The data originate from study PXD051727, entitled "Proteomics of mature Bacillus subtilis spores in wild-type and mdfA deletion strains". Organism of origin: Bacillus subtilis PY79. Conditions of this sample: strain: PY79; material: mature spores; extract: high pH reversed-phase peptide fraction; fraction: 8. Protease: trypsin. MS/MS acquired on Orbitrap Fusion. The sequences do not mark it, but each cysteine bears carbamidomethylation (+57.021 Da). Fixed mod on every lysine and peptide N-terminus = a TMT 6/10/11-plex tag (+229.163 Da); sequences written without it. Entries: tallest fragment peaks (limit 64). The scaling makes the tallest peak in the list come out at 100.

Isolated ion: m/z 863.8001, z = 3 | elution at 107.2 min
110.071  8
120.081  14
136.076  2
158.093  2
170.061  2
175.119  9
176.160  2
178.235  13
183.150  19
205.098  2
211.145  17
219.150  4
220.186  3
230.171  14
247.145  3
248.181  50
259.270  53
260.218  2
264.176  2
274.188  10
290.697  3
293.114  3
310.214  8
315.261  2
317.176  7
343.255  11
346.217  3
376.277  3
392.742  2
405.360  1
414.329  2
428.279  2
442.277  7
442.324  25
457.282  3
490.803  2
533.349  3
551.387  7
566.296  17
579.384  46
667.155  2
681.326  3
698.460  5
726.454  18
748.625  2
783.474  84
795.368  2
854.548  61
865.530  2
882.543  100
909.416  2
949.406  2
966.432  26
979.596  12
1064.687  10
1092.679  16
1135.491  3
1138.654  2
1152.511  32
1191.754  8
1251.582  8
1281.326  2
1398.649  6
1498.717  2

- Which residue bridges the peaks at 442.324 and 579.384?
  With a residue mass of 137.059, histidine (H) matches the gap of 137.060.

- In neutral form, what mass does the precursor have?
  The value is 2588.378 Da, the product of (m/z − 1.00728) and 3.

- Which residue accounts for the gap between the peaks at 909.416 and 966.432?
  The observed gap, 57.016, agrees with the residue mass of glycine (G), 57.021.

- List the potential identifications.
  LVHFGVPIVFVWGNNDYEVR - high

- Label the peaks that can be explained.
    110.071 immonium H
  120.081 immonium F
  136.076 immonium Y
  158.093 y1-NH3
  175.119 y1
  183.150 internal PI-CO
  205.098 internal FG
  211.145 internal PI
  219.150 internal VF-CO
  230.171 whole tag
  247.145 internal VF
  274.188 y2
  293.114 internal YE
  310.214 internal VPI
  315.261 a1
  343.255 b1
  414.329 a2
  442.324 b2
  457.282 internal PIVF
  551.387 a3
  566.296 y4
  579.384 b3
  681.326 y5
  698.460 a4
  726.454 b4
  783.474 b5
  795.368 y6
  854.548 a6
  882.543 b6
  909.416 y7
  949.406 y8-NH3
  966.432 y8
  979.596 b7
  1064.687 a8
  1092.679 b8
  1135.491 y9-NH3
  1152.511 y9
  1191.754 b9
  1251.582 y10
  1398.649 y11

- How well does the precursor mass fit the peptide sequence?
  We calculate m/z 863.7987, so the error is +1.6 ppm.